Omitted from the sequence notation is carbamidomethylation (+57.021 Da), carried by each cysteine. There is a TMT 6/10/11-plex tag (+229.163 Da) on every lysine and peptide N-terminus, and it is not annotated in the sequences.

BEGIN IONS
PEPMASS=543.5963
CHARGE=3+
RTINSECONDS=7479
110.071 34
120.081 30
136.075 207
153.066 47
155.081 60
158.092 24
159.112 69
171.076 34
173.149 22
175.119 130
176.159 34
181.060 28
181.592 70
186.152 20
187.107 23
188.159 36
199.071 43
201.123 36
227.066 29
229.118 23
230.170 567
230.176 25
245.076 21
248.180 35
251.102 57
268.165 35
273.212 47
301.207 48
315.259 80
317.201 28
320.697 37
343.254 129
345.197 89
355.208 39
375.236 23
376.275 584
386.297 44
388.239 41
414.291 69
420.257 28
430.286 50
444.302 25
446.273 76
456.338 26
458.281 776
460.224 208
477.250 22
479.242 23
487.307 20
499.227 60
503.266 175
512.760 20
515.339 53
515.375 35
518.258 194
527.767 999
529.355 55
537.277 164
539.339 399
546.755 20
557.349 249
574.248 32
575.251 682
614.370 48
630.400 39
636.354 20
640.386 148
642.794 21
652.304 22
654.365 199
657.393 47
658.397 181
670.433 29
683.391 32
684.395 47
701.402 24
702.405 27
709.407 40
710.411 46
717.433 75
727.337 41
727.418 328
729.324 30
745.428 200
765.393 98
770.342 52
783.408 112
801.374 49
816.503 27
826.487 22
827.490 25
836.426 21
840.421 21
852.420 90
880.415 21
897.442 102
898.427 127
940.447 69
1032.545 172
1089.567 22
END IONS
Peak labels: none made
Top hit: no reliable match

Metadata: Biological source: Sus scrofa domesticus. Experimental condition: material: lung tissue; tmt mix: control and hydrogen sulfide inhalation lung samples; fraction: fraction 4. Proteins were subjected to digestion with trypsin. Spectra were acquired by HCD fragmentation; the instrument was Orbitrap Fusion Lumos.